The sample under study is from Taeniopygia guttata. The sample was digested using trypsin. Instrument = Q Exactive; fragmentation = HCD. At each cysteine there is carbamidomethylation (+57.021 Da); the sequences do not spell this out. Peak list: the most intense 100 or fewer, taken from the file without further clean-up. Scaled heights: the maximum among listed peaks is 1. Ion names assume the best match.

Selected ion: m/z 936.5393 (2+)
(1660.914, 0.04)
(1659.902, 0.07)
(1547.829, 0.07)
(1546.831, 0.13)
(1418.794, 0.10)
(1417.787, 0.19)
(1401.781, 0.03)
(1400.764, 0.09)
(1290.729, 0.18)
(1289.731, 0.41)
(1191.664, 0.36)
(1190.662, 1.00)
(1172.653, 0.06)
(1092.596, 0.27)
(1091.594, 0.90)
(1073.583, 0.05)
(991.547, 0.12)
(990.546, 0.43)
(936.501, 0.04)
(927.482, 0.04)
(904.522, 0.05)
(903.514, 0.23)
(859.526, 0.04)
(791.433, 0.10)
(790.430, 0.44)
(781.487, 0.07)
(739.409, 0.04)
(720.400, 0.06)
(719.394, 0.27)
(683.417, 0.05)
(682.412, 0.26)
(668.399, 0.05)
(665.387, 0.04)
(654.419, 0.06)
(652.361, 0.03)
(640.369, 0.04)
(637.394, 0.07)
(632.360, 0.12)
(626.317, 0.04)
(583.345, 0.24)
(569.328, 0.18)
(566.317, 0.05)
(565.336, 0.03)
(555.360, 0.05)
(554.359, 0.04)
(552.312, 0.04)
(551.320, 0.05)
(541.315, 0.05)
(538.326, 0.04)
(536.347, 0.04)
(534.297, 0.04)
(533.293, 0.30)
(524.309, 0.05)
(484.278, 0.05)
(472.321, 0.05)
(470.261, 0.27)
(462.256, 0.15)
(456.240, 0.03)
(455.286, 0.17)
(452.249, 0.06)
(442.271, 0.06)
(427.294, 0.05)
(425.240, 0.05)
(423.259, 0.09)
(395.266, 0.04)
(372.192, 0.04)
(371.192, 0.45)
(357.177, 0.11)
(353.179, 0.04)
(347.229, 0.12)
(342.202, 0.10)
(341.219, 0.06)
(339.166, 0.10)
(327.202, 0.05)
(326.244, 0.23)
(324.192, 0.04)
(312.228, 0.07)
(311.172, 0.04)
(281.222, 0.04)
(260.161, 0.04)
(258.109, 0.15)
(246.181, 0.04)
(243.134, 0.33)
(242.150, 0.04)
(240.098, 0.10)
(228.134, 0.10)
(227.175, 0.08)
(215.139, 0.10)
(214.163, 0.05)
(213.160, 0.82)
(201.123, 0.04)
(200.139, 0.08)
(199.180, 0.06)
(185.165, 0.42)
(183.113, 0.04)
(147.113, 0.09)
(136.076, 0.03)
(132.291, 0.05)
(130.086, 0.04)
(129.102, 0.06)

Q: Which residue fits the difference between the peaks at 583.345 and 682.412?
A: The match is valine (V): gap 99.067, residue mass 99.068.

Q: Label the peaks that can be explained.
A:
- y(1)-H2O, 129.102
- y(1)-NH3, 130.086
- y(1), 147.113
- VT-H2O internal, 183.113
- a(2), 185.165
- QV-CO internal, 200.139
- VT internal, 201.123
- b(2), 213.160
- b(2) isotope, 214.163
- LE-CO internal, 215.139
- QV internal, 228.134
- EQ-H2O internal, 240.098
- LE internal, 243.134
- y(2), 246.181
- EQ internal, 258.109
- VLE-H2O internal, 324.192
- b(3), 326.244
- QVV internal, 327.202
- EQV-H2O internal, 339.166
- VLE internal, 342.202
- y(3), 347.229
- LEQ-H2O internal, 353.179
- EQV internal, 357.177
- LEQ internal, 371.192
- LEQ internal isotope, 372.192
- a(4), 427.294
- b(4), 455.286
- y(4), 462.256
- VLEQ internal, 470.261
- y(5), 533.293
- y(5) isotope, 534.297
- b(5)-H2O, 565.336
- b(5)-NH3, 566.317
- b(5), 583.345
- y(6), 632.360
- a(6), 654.419
- b(6)-NH3, 665.387
- b(6), 682.412
- b(6) isotope, 683.417
- y(7), 719.394
- y(7) isotope, 720.400
- b(7), 781.487
- y(8), 790.430
- y(8) isotope, 791.433
- y(9), 903.514
- y(9) isotope, 904.522
- y(10), 990.546
- y(10) isotope, 991.547
- y(11)-H2O, 1073.583
- y(11), 1091.594
- y(11) isotope, 1092.596
- y(12)-H2O, 1172.653
- y(12), 1190.662
- y(12) isotope, 1191.664
- y(13), 1289.731
- y(13) isotope, 1290.729
- y(14)-NH3, 1400.764
- y(14), 1417.787
- y(14) isotope, 1418.794
- y(15), 1546.831
- y(15) isotope, 1547.829
- y(16), 1659.902
- y(16) isotope, 1660.914

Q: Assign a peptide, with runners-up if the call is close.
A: LVLEQVVTSIASVADTVK - almost certain

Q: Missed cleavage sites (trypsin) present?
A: None present.